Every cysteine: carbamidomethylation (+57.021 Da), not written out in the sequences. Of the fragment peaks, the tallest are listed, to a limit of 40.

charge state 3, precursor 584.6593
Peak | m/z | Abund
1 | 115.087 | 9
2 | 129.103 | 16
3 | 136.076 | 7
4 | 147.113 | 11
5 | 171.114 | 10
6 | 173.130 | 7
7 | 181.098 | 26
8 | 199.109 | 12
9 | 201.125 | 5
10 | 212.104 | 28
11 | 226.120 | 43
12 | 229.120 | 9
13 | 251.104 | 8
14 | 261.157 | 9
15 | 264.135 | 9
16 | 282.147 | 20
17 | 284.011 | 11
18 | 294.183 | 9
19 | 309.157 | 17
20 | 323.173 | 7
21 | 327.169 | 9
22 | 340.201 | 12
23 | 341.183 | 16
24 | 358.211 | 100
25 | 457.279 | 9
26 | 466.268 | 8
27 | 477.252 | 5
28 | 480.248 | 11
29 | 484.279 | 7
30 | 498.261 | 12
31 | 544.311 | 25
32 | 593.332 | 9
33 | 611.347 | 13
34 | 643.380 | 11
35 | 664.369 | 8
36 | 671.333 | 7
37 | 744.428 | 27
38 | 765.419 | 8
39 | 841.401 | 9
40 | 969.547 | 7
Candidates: {"PTTPTIATPQTVSVPNK": "99%"}
Modified residues: none; Calculated monoisotopic mass: 1750.9465 Da; Mass error: +5.4 ppm; Share of listed intensity explained: 83%; Bond coverage: 11 of 16; Protein match: Transcription initiation factor TFIID subunit 9B (TAF9B, Q9HBM6); Organism: Homo sapiens; Neutral mass: 1750.956 Da; Order not shown by the fragments: P1-T2, T3-T5, A7-T8, P9-Q10
Fragment ions: [(129.10, "y1-H2O"), (147.11, "y1"), (171.11, "a2"), (173.13, "TV-CO internal"), (181.10, "b2-H2O"), (199.11, "b2"), (201.13, "TV internal"), (212.10, "PN internal"), (226.12, "PQ internal"), (261.16, "y2"), (282.15, "b3-H2O"), (309.16, "TPQ-H2O internal"), (327.17, "TPQ internal"), (340.20, "y3-H2O"), (341.18, "y3-NH3"), (358.21, "y3"), (457.28, "y4"), (480.25, "b5-H2O"), (484.28, "PTIAT internal"), (498.26, "b5"), (544.31, "y5"), (593.33, "b6-H2O"), (611.35, "b6"), (643.38, "y6"), (664.37, "b7-H2O"), (744.43, "y7"), (765.42, "b8-H2O"), (969.55, "y9")]

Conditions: The sample originates from Homo sapiens. Digestion was done with trypsin. These are HCD spectra.